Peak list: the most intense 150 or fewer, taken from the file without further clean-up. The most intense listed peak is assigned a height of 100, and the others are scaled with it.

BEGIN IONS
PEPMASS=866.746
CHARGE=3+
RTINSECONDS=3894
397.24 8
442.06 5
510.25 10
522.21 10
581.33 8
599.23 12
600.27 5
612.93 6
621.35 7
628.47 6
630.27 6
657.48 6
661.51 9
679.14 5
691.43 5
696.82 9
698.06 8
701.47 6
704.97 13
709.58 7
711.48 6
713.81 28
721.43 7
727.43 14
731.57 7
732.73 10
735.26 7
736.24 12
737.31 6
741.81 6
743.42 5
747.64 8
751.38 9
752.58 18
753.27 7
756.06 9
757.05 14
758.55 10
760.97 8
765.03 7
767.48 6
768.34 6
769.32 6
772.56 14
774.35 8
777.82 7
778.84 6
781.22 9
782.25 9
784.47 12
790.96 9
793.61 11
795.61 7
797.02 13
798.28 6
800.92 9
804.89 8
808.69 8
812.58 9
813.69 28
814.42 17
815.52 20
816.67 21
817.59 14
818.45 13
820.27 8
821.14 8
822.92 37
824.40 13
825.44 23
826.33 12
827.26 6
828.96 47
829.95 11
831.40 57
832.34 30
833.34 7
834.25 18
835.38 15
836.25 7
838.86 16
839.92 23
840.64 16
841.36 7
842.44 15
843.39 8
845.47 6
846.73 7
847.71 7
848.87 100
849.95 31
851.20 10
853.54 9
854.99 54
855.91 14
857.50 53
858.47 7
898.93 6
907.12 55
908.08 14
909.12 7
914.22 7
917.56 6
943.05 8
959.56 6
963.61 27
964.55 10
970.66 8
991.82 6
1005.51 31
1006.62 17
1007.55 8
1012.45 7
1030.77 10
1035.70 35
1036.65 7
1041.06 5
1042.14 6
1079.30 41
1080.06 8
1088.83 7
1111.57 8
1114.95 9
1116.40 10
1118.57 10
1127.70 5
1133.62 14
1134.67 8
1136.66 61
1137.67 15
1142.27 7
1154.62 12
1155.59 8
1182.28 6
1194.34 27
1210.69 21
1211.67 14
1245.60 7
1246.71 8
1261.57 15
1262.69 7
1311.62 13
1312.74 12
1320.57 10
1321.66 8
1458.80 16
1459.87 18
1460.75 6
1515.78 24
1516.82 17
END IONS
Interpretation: NPDDSGSIVQDLQISTMFTHHQK 99%
Molecular formula: C110H172N32O39S
Share of listed intensity explained: 19%
Precursor neutral mass: 2597.216 Da
Residues whose order the peaks leave open: G6-S7, D11-L12, Q13-I14, S15-K23
Annotation:
  1116.40 y9
  793.61 y13++
  857.50 y14++
  907.12 y15++
  963.61 y16++
  1035.70 y18++
  1079.30 y19++
  1136.66 y20++
  1194.34 y21++
  828.96 y22+++
  442.06 b4
  621.35 b12++
  1012.45 y8-NH3
  768.34 b8-H2O

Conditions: Digestion: trypsin. The technique used to fragment the peptides was CID. Fragment masses are of low resolution, good to about 0.5 m/z.